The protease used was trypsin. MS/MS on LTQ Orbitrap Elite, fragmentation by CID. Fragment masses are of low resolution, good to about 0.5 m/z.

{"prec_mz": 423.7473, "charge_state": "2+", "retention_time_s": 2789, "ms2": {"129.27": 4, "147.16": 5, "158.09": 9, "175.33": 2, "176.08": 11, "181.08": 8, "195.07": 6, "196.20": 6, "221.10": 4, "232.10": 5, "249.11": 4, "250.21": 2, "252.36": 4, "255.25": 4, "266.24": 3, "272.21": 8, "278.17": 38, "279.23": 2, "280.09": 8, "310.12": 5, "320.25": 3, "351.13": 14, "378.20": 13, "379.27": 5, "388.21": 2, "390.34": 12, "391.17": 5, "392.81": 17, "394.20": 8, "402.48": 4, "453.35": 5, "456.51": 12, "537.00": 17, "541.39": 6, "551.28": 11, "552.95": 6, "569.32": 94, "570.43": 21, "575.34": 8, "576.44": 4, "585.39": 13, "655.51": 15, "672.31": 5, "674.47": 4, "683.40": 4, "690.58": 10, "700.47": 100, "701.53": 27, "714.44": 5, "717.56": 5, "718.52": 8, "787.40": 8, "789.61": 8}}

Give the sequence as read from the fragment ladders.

The precursor at m/z 423.7473 with charge 2+ has a neutral mass of 845.480 Da.

y ions read from the C-terminal end; the starting point is water plus a proton (19.018):
y1 147.16: +128.14 = K/Q
y2 278.17: +131.01 = M
y 575.34: +297.17 = a gap, perhaps C(+57.02) + H
y 690.58: +115.24 = D
The last y ion falls 155.91 short of MH+, which corresponds to R

With a proton (1.007) as the starting point, the b ladder from the N-terminus reads:
b2 272.21: +271.20 = a gap, perhaps D + R
b4 456.51: +184.30 = a gap, perhaps A + L/I, or P + S
b5 569.32: +112.81 = L/I
b6 700.47: +131.15 = M
The last b ion falls 128.01 short of MH+ minus water, which corresponds to K/Q

These singly charged ions give only part of the sequence: RD<gap 184.30>LM(K/Q). I and L are not distinguished.

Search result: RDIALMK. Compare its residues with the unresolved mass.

184.30: IA, 184.121 by calculation
The whole peptide comes to 845.479 Da, against 845.480 measured.

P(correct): 0.99
Peaks accounted for: {"147.16": "y1", "278.17": "y2", "575.34": "y5", "690.58": "y6", "272.21": "b2", "456.51": "b4", "569.32": "b5", "700.47": "b6", "255.25": "b2-NH3", "551.28": "b5-H2O", "683.40": "b6-NH3", "541.39": "a5", "570.43": "b5 isotope", "701.53": "b6 isotope"}